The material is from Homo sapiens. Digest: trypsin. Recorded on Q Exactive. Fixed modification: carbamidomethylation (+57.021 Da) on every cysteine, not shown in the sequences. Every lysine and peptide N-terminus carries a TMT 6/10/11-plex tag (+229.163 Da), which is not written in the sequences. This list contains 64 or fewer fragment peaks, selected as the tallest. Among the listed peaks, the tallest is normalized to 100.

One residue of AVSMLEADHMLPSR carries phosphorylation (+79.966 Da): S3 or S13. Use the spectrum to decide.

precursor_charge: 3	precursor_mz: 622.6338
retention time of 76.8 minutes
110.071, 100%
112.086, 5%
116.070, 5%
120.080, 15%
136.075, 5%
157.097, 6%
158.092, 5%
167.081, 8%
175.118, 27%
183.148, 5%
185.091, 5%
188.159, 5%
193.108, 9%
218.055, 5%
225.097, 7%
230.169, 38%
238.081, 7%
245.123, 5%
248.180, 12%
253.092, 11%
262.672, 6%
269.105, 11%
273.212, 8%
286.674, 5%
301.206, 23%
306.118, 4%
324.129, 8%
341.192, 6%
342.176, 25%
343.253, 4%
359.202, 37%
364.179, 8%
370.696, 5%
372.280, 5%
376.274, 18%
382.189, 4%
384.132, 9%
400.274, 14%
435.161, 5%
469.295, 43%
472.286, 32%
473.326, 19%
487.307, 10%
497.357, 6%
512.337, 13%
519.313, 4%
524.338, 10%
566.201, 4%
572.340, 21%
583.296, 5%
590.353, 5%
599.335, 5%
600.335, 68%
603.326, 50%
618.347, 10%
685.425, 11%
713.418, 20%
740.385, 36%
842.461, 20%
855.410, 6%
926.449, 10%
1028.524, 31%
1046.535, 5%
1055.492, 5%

The location is S3: AVS(ph)MLEADHMLPSR. The ions y3 at 359.202, y5 at 603.326 and y6 at 740.385 fit S3 and not S13.

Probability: 0.99
Assignments: 110.071 (immonium H) | 112.086 (immonium R-17) | 157.097 (internal-PS-28) | 158.092 (y1-17) | 167.081 (internal-PS-18) | 175.118 (y1) | 185.091 (internal-PS) | 225.097 (internal-DH-28) | 230.169 (intact tag) | 245.123 (y2-17) | 253.092 (internal-DH) | 269.105 (internal-HM) | 273.212 (a1) | 301.206 (b1) | 324.129 (internal-ADH) | 341.192 (y3-18) | 342.176 (y3-17) | 359.202 (y3) | 370.696 (y6(2+)) | 372.280 (a2) | 382.189 (internal-HML) | 384.132 (internal-DHM) | 400.274 (b2) | 469.295 (b3-98) | 472.286 (y4) | 583.296 (b9-98(2+)) | 600.335 (b4-98) | 603.326 (y5) | 713.418 (b5-98) | 740.385 (y6) | 842.461 (b6-98) | 855.410 (y7) | 926.449 (y8) | 1028.524 (b8-98) | 1055.492 (y9)